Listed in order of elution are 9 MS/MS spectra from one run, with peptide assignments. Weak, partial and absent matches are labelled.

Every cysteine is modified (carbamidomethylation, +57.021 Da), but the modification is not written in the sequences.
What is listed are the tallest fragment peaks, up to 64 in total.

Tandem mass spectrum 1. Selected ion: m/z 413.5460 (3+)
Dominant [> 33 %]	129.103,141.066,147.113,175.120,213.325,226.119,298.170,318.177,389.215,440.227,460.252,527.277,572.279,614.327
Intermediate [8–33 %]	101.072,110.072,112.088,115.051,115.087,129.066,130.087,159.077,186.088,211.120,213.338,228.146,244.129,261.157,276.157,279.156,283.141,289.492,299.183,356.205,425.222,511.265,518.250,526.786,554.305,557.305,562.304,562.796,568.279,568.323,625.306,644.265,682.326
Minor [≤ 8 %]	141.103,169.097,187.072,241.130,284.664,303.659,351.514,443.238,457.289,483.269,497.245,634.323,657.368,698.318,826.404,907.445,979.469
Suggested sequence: GGAARPN[+0.9840]GPAAGNK
Assignment confidence: strong
Chemical formula: C50H83N19O18 | Measured neutral mass: 1237.616 Da | Order not shown by the fragments: A4-R5, P6-N7
Peak assignments: y1 at 147.113 | y2 at 261.157 | y3 at 318.177 | y4 at 389.215 | y5 at 460.252 | y6 at 557.305 | y6(2+) at 279.156 | y7 at 614.327 | y9 at 826.404 | y11(2+) at 527.277 | y12(2+) at 562.796 | b2 at 115.051 | b3 at 186.088 | b7 at 625.306 | b8 at 682.326 | y1-H2O at 129.103 | y1-NH3 at 130.087 | y2-NH3 at 244.129 | internal GPA at 226.119 | internal AAR at 299.183 | internal GAAR at 356.205 | internal ARPN[+0.9840] at 440.227 | immonium R-NH3 at 112.088

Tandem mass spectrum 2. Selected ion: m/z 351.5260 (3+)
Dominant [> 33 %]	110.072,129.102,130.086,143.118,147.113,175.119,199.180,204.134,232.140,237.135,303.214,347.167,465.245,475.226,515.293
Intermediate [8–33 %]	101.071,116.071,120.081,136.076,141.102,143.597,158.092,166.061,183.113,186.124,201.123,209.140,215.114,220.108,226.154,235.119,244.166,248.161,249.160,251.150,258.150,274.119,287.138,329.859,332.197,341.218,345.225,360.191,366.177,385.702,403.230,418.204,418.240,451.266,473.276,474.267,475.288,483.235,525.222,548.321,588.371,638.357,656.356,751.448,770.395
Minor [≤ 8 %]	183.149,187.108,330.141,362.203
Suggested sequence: M[+15.9949]YLLPDKR with an M+1 precursor
Assignment confidence: very strong
Chemical formula: C47H78N12O13S | Measured neutral mass: 1051.556 Da (M+1 peak) | Order not shown by the fragments: M1-L4
Peak assignments: y1 at 175.119 | y2 at 303.214 | y3 at 418.240 | y4 at 515.293 | y4(2+) at 258.150 | y1-NH3 at 158.092 | y2-NH3(2+) at 143.597 | b3-CH4SO at 360.191 | b4-CH4SO at 473.276 | p-CH4SO(3+) at 329.859 | immonium Y at 136.076

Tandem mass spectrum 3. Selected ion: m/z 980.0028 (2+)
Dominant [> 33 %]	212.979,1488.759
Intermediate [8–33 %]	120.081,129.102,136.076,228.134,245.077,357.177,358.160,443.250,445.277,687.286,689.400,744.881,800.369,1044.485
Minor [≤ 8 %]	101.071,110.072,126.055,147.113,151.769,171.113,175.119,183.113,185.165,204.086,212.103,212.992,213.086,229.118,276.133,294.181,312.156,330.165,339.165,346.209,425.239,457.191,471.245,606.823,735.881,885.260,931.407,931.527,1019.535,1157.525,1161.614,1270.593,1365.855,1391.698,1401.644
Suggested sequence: IN[+0.9840]ELPTEETEIMIVQAK
Assignment confidence: moderate
Measured neutral mass: 1957.991 Da
Peak assignments: y1 at 147.113 | y3 at 346.209 | y4 at 445.277 | y6 at 689.400 | y8 at 931.527 | y10 at 1161.614 | y12 at 1391.698 | y13 at 1488.759 | y13(2+) at 744.881 | b2 at 229.118 | b3 at 358.160 | b4 at 471.245 | b10 at 1157.525 | b11 at 1270.593 | b12 at 1401.644 | y1-H2O at 129.102 | y13-H2O(2+) at 735.881 | a3 at 330.165 | a4 at 443.250 | internal PTEE at 457.191 | internal PTEETE at 687.286 | immonium Q at 101.071

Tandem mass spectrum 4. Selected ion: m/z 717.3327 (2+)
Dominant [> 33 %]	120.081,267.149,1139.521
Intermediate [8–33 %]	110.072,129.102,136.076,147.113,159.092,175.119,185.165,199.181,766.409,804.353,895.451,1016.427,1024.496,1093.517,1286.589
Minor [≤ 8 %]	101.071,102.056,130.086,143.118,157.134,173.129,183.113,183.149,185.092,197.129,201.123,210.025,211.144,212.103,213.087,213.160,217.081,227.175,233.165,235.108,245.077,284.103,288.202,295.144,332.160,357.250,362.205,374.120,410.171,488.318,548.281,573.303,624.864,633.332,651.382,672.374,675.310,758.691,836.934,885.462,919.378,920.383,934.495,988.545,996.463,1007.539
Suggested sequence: FFDEES[+27.9949]YSLLR
Assignment confidence: strong
Chemical formula: C66H92N14O22 | Measured neutral mass: 1432.651 Da | Order not shown by the fragments: S8-L9
Peak assignments: y1 at 175.119 | y2 at 288.202 | y4 at 488.318 | y5 at 651.382 | y6 at 766.409 | y7 at 895.451 | y8 at 1024.496 | y9 at 1139.521 | y10 at 1286.589 | b2 at 295.144 | b3 at 410.171 | a2 at 267.149 | internal SL-CO at 173.129 | internal SL-H2O at 183.113 | internal LL-CO at 199.181 | internal SL at 201.123 | internal DE-CO at 217.081 | internal LL at 227.175 | internal DE at 245.077 | internal DEE at 374.120 | immonium E at 102.056 | immonium F at 120.081 | immonium Y at 136.076

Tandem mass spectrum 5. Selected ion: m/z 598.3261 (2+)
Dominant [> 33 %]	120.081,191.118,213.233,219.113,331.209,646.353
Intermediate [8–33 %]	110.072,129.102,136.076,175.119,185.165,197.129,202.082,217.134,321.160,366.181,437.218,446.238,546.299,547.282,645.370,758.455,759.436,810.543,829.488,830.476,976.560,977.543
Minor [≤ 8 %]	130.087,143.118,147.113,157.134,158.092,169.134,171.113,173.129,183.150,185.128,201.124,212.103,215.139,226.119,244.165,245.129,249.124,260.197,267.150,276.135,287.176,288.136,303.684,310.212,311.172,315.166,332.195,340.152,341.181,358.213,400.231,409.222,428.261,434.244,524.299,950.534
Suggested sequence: AFFALVTN[+0.9840]GVR
Assignment confidence: very strong
Chemical formula: C56H86N14O15 | Measured neutral mass: 1194.638 Da | Order not shown by the fragments: A1-F2, G9-V10
Peak assignments: y1 at 175.119 | y3 at 331.209 | y4 at 446.238 | y5 at 547.282 | y6 at 646.353 | y7 at 759.436 | y8 at 830.476 | y9 at 977.543 | b2 at 219.113 | b3 at 366.181 | b4 at 437.218 | y1-NH3 at 158.092 | y6-NH3(2+) at 315.166 | a2 at 191.118 | a4 at 409.222 | internal AL-CO at 157.134 | internal VT-CO at 173.129 | internal AL at 185.128 | internal VT at 201.124 | internal FAL at 332.195 | immonium F at 120.081

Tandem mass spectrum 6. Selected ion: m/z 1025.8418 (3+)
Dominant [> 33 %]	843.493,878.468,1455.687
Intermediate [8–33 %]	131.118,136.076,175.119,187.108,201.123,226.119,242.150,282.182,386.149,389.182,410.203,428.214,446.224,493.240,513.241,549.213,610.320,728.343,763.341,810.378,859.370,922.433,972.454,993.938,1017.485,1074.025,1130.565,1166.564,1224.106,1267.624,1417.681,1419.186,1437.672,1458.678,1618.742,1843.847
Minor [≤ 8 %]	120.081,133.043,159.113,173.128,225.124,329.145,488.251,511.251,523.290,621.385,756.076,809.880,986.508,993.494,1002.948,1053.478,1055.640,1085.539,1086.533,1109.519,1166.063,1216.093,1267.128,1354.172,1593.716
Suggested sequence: VSISGTTVILTCPQYPGSEILW[+31.9898]QHNDK
Assignment confidence: weak
Measured neutral mass: 3074.504 Da
Peak assignments: y4 at 513.241 | y6 at 859.370 | y7 at 972.454 | y8 at 1085.539 | y12 at 1455.687 | y12(2+) at 728.343 | y13 at 1618.742 | y13(2+) at 809.880 | y15 at 1843.847 | y15(2+) at 922.433 | y18(2+) at 1109.519 | y19(2+) at 1166.063 | b2 at 187.108 | y12-H2O at 1437.672 | y16-NH3(2+) at 993.938 | b3-H2O at 282.182 | a2 at 159.113 | internal CPQ at 386.149 | internal PQY at 389.182 | internal ILTC at 488.251 | internal CPQY at 549.213 | immonium C(cam) at 133.043 | immonium Y at 136.076 | y8 M+1 at 1086.533 | y19(2+) M+1 at 1166.564

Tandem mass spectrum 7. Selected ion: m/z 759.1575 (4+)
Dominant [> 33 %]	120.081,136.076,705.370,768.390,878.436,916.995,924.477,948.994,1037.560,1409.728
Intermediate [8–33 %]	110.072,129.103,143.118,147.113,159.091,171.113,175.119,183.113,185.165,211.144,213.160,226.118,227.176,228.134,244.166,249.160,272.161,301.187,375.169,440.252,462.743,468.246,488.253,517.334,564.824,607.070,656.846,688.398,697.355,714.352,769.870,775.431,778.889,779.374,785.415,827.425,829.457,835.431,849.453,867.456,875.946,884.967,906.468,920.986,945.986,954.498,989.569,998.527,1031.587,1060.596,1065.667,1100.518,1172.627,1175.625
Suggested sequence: TPQIEQAVGIVGAVIM[+15.9949]PHNMYLHSALVK with an M+1 precursor
Assignment confidence: very strong
Chemical formula: C136H222N36O38S2 | Measured neutral mass: 3032.601 Da (M+1 peak) | Order not shown by the fragments: T1-I4, E5-Q6, G12-A13, N19-H23, S24-V27
Peak assignments: y1 at 147.113 | y5 at 517.334 | y10 at 1175.625 | y11(2+) at 656.846 | y12 at 1409.728 | y12(2+) at 705.370 | y13(2+) at 778.889 | y14(2+) at 835.431 | y15(2+) at 884.967 | y17(2+) at 948.994 | y18(2+) at 998.527 | b4 at 440.252 | b6 at 697.355 | b7 at 768.390 | b8 at 867.456 | b9 at 924.477 | b10 at 1037.560 | y1-H2O at 129.103 | y17-CH4SO(2+) at 916.995 | b8-H2O at 849.453 | b9-H2O at 906.468 | b18-NH3(2+) at 920.986 | a2 at 171.113 | internal IV-CO at 185.165 | internal IV at 213.160 | internal PQ at 226.118 | internal AVG at 228.134 | internal SAL at 272.161 | internal PQIE at 468.246 | immonium H at 110.072 | immonium Y at 136.076

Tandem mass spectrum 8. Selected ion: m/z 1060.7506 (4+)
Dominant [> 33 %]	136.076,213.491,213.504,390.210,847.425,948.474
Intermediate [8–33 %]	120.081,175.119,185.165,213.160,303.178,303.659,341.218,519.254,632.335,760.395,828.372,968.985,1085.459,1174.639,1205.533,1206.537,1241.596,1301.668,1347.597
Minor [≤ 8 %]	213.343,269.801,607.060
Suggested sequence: IVQYECEGDTCQEEKIDALQLEYSYLLTSQLESQR with an M+1 precursor
Assignment confidence: strong
Chemical formula: C181H284N46O67S2 | Measured neutral mass: 4238.973 Da (M+1 peak) | Order not shown by the fragments: I1-V2, Y4-Q20, L21-Y25
Peak assignments: y1 at 175.119 | y2 at 303.178 | y3 at 390.210 | y4 at 519.254 | y5 at 632.335 | y6 at 760.395 | y7 at 847.425 | y8 at 948.474 | y10 at 1174.639 | b2 at 213.160 | b3 at 341.218 | b20(2+) at 1205.533 | a2 at 185.165 | immonium Y at 136.076

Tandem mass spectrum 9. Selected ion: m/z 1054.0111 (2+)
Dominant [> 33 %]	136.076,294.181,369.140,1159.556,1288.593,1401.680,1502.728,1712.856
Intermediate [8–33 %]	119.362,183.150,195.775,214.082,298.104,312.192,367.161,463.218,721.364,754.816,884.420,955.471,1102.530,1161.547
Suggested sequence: SSGYPLTIEGFAYLW[+31.9898]SGAR
Assignment confidence: moderate
Measured neutral mass: 2106.008 Da
Peak assignments: y6 at 721.364 | y7 at 884.420 | y8 at 955.471 | y9 at 1102.530 | y10 at 1159.556 | y11 at 1288.593 | y12 at 1401.680 | y13 at 1502.728 | y15 at 1712.856 | b3-H2O at 214.082 | internal PLT-H2O at 294.181 | internal PLT at 312.192 | immonium Y at 136.076

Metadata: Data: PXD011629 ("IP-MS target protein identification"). Experimental condition: material: SDS-PAGE gel band of immunoprecipitate; treatment: immunoprecipitation with monoclonal antibody; extract: antibody pull-down, in-gel digest. Proteolysis: trypsin. The data were collected using HCD fragmentation.